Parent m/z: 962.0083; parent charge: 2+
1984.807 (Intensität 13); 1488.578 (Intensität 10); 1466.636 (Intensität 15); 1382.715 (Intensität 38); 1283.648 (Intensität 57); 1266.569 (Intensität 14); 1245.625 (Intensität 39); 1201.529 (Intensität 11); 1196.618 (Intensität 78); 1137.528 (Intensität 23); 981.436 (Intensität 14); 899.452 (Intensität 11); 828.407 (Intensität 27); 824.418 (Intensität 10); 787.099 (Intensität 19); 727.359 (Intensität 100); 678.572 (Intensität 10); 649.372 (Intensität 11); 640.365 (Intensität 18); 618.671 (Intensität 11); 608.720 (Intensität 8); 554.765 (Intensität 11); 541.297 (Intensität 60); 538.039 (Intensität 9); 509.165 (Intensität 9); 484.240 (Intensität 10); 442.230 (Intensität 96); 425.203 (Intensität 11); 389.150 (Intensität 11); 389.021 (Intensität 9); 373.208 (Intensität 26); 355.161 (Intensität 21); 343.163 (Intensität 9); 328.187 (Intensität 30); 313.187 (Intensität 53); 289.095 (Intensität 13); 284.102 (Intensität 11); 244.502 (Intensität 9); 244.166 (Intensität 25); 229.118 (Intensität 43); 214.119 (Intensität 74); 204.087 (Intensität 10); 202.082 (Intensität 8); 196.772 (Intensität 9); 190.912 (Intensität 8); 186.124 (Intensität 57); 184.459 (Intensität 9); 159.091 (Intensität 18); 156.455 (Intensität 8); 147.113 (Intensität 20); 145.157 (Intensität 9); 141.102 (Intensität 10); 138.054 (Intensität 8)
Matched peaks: 147.113 [y1 +K]; 373.208 [y3 +PE]; 727.359 [y6 +PEQ]; 828.407 [y7 +T]; 899.452 [y8 +A]; 1196.618 [y11 +PSL]; 1283.648 [y12 +S]; 1382.715 [y13 +V]; 214.119 [b2 +NV]; 313.187 [b3 +V]; 442.230 [b4 +E]; 541.297 [b5 +V]; 640.365 [b6 +V]; 484.240 [y4-NH3]; 425.203 [b4-NH3]; 186.124 [a2]; 229.118 [internal-VE]; 328.187 [internal-VVE]; 355.161 [internal-PEQ]
Possible peptides:
- NVVEVVSPSLATPEQPEK | almost certain, 99%
Theoretical neutral mass: 1921.9997 Da | Backbone bonds with an ion: 11 of 17 | Source protein: Ubiquitin carboxyl-terminal hydrolase (usp10, A0A8C4NS74) | Residues: 441-458 | Species: Dicentrarchus labrax | Neutral mass: 1922.002 Da

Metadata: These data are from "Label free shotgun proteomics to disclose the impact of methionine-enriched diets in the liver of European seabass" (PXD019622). The analysed material came from Dicentrarchus labrax. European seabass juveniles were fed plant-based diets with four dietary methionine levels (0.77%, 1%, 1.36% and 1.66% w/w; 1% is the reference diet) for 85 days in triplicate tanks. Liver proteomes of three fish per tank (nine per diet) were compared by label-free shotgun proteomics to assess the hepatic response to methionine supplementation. The sample: material: liver; time: 85 days of feeding. The protease used was trypsin. Instrument: Q Exactive.